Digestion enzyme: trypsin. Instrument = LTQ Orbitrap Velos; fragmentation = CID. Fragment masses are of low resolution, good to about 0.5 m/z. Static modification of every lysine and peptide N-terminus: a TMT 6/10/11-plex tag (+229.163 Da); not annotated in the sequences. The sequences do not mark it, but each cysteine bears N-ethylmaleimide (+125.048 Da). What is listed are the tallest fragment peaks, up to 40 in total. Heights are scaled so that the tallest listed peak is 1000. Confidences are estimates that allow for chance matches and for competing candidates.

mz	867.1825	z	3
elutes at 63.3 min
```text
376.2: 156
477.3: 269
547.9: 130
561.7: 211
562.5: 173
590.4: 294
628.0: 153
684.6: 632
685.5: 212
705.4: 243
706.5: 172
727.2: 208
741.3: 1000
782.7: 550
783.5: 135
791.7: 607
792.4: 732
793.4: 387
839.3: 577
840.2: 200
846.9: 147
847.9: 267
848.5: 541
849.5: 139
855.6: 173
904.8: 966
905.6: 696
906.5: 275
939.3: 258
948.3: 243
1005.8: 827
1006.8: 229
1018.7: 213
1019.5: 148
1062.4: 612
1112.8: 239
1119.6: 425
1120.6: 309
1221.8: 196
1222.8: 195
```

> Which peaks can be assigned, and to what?
b10++ (741.3), b13++ (904.8), b15++ (1005.8), y5 (792.4), y6 (905.6), b9++ (684.6), b16++ (1062.4), b11++ (791.7), y8 (1119.6), y5 M+1 (793.4), y8 M+1 (1120.6), y3 (590.4), y6 M+1 (906.5), y2 (477.3), b12++ (847.9), b14-H2O++ (939.3), y4 (705.4), b14++ (948.3), b17++ (1112.8), y7 (1018.7), y1 (376.2), y7 M+1 (1019.5)

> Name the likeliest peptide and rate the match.
1) KNGGLGHMNITLLSDITK (99%)

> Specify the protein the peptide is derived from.
Thioredoxin-dependent peroxide reductase, mitochondrial (Prdx3, P20108), residues 150 to 167.